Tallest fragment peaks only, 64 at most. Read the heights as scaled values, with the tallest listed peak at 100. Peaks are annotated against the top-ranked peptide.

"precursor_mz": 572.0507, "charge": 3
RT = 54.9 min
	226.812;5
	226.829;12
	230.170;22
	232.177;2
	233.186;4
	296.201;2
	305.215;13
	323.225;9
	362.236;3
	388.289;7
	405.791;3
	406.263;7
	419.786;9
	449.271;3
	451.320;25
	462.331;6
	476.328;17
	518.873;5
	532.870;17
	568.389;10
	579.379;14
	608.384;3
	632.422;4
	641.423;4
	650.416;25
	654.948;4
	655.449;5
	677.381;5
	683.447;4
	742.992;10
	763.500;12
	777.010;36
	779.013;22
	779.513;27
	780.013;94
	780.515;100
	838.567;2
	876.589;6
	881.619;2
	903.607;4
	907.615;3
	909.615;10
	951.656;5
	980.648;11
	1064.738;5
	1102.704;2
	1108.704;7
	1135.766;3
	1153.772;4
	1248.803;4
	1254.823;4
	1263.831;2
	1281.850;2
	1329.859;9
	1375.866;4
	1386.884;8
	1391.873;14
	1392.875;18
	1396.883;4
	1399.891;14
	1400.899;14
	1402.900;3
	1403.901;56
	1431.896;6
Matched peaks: y1 451.320, y2 579.379, y3 650.416, y4 763.500, y5 876.589, y6(2+) 654.948, b1 406.263, b2 838.567, b2(2+) 419.786, b3 951.656, b3(2+) 476.328, b4 1064.738, b4(2+) 532.870, b5 1135.766, b5(2+) 568.389, b6 1263.831, b6(2+) 632.422, tag ion 305.215, y6(2+) iso1 655.449
Proposed peptide: [TMTpro]-TK[TMTpro]LLAQK[TMTpro] (99%)
PTMs: a TMTpro tag on the N-terminus, a TMTpro tag on K2 and a TMTpro tag on K7 | Precursor error: -1.8 ppm | Explained intensity: 24% | Bonds covered: 6 of 6 | Measured neutral mass: 1713.130 Da | Order not fixed by the main ion series: none

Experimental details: Proteins were proteolysed with trypsin. The mass spectrometer used for acquisition was Orbitrap Fusion Lumos.